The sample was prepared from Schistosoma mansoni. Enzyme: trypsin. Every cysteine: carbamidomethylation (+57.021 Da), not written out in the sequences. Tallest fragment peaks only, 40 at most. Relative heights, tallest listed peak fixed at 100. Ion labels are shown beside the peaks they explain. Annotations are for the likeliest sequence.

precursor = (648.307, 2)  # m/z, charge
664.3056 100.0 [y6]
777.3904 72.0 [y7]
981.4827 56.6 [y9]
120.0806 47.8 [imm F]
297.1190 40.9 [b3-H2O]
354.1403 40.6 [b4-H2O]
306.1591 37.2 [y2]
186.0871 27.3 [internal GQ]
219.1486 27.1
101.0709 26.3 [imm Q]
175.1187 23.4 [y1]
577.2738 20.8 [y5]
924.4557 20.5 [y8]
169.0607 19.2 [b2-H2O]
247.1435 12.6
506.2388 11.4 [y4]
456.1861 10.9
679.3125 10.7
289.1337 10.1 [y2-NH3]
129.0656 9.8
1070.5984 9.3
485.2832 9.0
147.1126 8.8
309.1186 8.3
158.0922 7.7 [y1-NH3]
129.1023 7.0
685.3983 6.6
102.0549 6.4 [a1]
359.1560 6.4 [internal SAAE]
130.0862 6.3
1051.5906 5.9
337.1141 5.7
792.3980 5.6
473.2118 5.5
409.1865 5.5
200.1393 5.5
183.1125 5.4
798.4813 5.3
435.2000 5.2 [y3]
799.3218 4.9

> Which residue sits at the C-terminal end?
Arginine, R.

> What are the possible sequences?
  EGQGFISAAEMR	high

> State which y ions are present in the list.
y1, y2, y3, y4, y5, y6, y7, y8 and y9.

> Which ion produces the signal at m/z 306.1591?
That peak, m/z 306.1591, is y2: the last 2 residues (MR), charge 1+.